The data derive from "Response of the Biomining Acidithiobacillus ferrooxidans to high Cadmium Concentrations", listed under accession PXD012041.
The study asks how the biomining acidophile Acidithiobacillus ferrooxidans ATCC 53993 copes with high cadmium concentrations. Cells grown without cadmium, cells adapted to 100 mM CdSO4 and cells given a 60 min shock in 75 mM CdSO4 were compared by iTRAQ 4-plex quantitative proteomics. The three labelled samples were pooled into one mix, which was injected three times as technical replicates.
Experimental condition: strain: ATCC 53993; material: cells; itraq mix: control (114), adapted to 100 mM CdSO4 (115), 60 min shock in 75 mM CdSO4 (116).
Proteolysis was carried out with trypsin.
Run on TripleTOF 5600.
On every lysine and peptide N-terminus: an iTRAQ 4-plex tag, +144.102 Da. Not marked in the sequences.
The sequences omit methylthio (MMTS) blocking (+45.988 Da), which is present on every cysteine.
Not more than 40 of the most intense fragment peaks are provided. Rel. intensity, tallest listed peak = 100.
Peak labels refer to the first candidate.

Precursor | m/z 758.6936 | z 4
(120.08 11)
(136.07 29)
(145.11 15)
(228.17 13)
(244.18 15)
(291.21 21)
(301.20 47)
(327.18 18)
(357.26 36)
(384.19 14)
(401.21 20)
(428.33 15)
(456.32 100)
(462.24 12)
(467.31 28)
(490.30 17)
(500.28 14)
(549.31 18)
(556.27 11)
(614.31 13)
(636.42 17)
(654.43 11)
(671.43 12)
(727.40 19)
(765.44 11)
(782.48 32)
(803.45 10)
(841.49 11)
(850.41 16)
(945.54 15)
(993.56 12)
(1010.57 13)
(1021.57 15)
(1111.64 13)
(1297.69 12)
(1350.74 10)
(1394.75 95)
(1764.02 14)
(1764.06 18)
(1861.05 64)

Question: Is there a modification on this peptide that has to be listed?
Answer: No, there is none to report.

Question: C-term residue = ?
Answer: That is arginine (R).

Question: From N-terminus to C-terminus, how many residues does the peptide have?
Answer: 24 residues in total.

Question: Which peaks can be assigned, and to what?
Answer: 401.21 (y3 +PER); 500.28 (y4 +V); 614.31 (y5 +N); 727.40 (y6 +I); 1111.64 (y10); 1394.75 (y12 +PW); 1764.02 (y14 +PK); 1861.05 (y15 +P); 244.18 (b1 +V); 357.26 (b2 +L); 456.32 (b3 +V); 654.43 (b5 +PT); 782.48 (b6 +Q); 945.54 (b7 +Y); 384.19 (y3-17); 993.56 (y9-17); 636.42 (b5-18); 765.44 (b6-17); 428.33 (a3); 467.31 (internal PPK); 136.07 (Imm-Y)

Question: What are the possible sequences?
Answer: VLVPTQYILPPKPWTGIIINVPER
Confidence: confident, 99%

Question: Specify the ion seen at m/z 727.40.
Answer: The peak at m/z 727.40 is the ion y6, which here means the last 6 residues (INVPER), charge 1+.

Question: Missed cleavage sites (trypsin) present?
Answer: None were missed.